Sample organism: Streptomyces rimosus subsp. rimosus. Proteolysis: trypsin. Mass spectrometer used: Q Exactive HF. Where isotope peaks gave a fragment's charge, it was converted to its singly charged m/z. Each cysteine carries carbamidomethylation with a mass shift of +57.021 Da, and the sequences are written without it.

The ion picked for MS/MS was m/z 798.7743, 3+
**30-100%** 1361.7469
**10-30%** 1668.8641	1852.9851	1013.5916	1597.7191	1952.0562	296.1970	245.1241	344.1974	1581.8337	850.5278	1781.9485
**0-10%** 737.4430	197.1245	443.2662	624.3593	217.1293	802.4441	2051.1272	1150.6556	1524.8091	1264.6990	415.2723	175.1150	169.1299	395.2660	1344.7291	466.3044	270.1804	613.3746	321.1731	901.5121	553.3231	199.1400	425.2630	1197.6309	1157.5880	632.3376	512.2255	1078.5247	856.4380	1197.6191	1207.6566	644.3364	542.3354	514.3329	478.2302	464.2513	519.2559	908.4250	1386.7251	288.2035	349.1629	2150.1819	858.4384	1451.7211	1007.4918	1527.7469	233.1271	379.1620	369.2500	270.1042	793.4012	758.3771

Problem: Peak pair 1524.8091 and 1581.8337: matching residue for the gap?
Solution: The separation is 57.0246, consistent with glycine (G) at residue mass 57.0215.

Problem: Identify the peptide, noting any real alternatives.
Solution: FPVVVAISGYPGGHYLLAQHLR
Posterior probability: 99%
Alternatives: none close

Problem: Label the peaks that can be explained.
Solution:
int(VVA): 270.1804
y2: 288.2035
int(PVV): 296.1970
b3: 344.1974
int(PGGH): 349.1629
int(VVVA): 369.2500
int(PVVV): 395.2660
a4: 415.2723
y3: 425.2630
b4: 443.2662
int(PVVVA): 466.3044
int(PGGHY): 512.2255
b5: 542.3354
y4: 553.3231
b6: 613.3746
y5: 624.3593
y6: 737.4430
y7: 850.5278
y8: 1013.5916
y9: 1150.6556
y11: 1264.6990
y12-NH3: 1344.7291
y12: 1361.7469
y13: 1524.8091
y14: 1581.8337
y15: 1668.8641
y16: 1781.9485
y17: 1852.9851
y18: 1952.0562
y19: 2051.1272
y20: 2150.1819

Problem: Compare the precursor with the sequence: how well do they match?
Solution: The theoretical value, m/z 798.7742, yields a relative error of +0.1 ppm.

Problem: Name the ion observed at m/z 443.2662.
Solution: m/z 443.2662 is b4: the first 4 residues (FPVV), charge 1+.